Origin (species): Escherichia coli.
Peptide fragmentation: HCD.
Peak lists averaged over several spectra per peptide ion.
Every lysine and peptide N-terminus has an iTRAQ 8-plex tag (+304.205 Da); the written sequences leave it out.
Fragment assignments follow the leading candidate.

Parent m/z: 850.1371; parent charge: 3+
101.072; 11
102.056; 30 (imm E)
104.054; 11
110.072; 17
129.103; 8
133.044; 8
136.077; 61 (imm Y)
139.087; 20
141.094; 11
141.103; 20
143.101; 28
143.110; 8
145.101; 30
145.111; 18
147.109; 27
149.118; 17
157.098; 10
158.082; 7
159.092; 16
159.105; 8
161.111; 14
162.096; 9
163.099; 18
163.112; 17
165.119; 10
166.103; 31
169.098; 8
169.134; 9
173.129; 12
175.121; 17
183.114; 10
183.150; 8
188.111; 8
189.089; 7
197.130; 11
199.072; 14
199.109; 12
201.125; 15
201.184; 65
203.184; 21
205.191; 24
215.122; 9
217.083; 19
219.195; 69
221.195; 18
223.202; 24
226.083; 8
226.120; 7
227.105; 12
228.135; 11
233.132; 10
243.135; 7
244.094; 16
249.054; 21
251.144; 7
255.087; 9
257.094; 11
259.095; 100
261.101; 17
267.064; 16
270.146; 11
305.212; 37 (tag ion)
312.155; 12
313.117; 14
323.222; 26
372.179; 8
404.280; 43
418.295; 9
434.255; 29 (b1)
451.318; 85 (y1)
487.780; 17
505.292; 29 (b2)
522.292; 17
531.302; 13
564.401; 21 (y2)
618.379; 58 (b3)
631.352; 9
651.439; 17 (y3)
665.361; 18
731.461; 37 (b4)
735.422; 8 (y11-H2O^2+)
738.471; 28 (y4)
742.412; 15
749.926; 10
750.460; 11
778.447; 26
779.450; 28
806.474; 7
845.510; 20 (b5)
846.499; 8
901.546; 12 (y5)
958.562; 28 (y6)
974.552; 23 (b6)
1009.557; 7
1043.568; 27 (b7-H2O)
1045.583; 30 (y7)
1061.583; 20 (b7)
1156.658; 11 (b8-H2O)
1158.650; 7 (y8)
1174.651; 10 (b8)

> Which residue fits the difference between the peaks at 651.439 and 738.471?
Gap: 87.032 | Match: serine (S) | Residue mass: 87.032

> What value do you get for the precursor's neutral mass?
2547.389 Da. Working: subtract the proton mass 1.00728 from the m/z, then multiply by 3.

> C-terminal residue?
K = lysine.

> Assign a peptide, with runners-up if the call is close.
EAILNESISELSGYSSLK
Confidence: 0.99
Alternatives: none close

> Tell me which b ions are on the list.
b1, b2, b3, b4, b5, b6, b7 and b8.

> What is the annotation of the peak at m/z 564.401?
m/z 564.401 is due to y2, that is, the last 2 residues (LK), charge 1+.

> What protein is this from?
Sugar fermentation stimulation protein A (sfsA, P0A823), residues 91 to 108.